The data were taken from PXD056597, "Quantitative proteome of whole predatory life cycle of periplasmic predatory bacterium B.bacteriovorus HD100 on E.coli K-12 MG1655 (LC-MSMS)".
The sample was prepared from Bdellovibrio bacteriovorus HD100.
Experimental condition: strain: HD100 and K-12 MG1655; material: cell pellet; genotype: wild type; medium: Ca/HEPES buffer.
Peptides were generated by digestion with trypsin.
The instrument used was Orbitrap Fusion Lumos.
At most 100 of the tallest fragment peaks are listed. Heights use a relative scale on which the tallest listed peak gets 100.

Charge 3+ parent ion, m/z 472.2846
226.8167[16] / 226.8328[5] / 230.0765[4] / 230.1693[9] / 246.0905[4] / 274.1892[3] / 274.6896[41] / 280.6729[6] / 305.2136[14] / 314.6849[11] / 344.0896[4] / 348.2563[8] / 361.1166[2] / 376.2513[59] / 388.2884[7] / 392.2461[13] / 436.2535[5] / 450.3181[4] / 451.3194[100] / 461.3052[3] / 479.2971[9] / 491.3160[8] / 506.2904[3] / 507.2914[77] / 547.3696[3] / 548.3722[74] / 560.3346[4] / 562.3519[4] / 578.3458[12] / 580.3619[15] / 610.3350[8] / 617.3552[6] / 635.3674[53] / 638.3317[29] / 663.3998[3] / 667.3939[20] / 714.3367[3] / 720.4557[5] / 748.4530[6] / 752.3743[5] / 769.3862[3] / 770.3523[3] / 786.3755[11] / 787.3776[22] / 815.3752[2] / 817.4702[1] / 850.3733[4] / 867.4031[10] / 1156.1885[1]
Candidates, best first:
  [TMTpro]-SVSGLSEK[TMTpro] - 99%
Monoisotopic mass: 1413.8324 Da | Precursor mass error: -0.3 ppm | Matched intensity: 36% | Backbone bonds with an ion: 7 of 7 | Source protein: Methyl-accepting chemotaxis protein (mcp, Q6MNZ1) | Residues: 346-353 | Taxon: Bdellovibrio bacteriovorus | Observed mass: 1413.832 Da | Residues whose order the peaks leave open: none
Matched peaks: 451.3194 (y1), 635.3674 (b4), 667.3939 (y3), 580.3619 (y2), 305.2136 (cleaved tag), 392.2461 (b1), 578.3458 (b3), 491.3160 (b2), 748.4530 (b5), 617.3552 (b4-18), 720.4557 (a5), 562.3519 (y2-18), 560.3346 (b3-18), 817.4702 (b6-18)
Likely co-fragmented peptide: [TMTpro]-AMMNDPK[TMTpro], charge 3, m/z 472.26; its peaks: 507.2914 (b2), 548.3722 (y2), 638.3317 (b3), 663.3998 (y3), 752.3743 (b4), 867.4031 (b5)